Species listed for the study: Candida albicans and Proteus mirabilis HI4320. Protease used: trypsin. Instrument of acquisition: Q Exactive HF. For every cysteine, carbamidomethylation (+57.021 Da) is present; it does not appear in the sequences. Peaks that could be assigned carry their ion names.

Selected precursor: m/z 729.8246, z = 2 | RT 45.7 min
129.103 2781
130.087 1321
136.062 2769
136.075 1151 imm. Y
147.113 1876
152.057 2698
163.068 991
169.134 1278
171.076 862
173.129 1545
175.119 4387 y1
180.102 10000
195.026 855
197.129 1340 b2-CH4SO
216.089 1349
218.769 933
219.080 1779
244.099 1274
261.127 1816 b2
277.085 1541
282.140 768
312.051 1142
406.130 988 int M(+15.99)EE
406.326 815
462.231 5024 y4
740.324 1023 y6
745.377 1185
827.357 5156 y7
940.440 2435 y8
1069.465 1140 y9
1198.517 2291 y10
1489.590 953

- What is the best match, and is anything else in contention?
  LM(+15.99)EEISYDASER (prob. 0.99)